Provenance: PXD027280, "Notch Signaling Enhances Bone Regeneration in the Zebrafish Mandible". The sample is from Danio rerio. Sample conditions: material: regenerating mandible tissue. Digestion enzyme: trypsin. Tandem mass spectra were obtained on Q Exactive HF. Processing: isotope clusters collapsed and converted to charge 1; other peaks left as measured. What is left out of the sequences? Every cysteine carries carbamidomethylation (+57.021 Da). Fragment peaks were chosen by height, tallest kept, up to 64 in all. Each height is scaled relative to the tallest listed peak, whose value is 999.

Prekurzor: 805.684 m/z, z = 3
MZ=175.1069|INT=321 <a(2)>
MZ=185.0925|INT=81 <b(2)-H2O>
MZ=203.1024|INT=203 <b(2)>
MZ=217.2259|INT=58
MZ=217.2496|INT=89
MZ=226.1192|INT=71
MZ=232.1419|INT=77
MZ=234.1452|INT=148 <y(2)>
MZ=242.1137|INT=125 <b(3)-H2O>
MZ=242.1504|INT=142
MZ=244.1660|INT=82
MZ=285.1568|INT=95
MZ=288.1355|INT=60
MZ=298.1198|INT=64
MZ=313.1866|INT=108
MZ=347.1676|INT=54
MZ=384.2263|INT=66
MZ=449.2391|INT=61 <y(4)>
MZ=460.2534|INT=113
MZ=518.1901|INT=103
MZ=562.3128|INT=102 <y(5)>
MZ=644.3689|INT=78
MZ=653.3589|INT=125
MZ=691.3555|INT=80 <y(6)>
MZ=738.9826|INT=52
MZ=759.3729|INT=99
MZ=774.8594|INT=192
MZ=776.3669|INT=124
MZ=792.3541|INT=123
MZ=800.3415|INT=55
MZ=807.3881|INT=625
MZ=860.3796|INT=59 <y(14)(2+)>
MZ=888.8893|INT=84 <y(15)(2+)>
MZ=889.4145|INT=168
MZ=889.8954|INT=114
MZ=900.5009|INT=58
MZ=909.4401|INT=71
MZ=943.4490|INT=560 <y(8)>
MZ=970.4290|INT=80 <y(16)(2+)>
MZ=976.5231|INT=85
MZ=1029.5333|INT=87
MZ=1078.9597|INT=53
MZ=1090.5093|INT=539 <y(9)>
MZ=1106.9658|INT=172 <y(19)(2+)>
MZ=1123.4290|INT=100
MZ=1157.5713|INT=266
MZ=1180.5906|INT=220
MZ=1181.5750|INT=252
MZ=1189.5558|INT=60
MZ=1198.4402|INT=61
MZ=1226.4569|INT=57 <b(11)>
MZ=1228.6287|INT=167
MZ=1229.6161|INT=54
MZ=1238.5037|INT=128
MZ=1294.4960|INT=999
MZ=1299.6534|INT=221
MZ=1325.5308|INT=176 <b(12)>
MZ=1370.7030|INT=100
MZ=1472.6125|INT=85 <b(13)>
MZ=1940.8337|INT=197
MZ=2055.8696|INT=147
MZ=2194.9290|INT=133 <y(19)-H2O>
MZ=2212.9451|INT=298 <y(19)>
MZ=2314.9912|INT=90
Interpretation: TTGTDYGHDDYVFHDELSQSK
Probability correct: 99%
Not ruled out: nothing close
Modified residues: none
Calculated mass: 2414.0299 Da
Order not fixed by the main ion series: G3-D5, H8-Y11, H14-D15, S18-Q19, S20-K21